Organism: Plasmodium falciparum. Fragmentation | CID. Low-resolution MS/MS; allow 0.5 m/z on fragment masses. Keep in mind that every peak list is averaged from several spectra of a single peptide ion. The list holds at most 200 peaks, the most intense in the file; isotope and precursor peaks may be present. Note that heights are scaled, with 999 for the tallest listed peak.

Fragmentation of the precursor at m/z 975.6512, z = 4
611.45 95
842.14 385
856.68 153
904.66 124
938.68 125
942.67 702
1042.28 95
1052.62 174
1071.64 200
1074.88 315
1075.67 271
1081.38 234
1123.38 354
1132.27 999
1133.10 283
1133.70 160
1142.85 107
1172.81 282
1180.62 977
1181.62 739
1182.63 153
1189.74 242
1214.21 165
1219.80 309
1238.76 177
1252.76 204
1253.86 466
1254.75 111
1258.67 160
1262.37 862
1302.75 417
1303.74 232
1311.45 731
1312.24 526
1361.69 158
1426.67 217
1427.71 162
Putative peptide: KDSMSNEEC(+57.02)VVFINNS(+79.97)DDEKYEDTNNMHNVNK (70%); alternatively KDSMSNEEC(+57.02)VVFINNSDDEKYEDT(+79.97)NNMHNVNK (15%)
The fragments leave the site open.
Marked peaks, taking the likeliest candidate:
y(5)	611.45
y(7)	856.68
y(9)	1071.64
y(21) 2+	1311.45
y(30) 3+	1219.80
b(9)	1081.38
b(10)	1180.62
b(12)	1426.67
y(19)-H3PO4 2+	1132.27
y(21)-H3PO4 2+	1262.37
b(10) M+1	1181.62
b(12) M+1	1427.71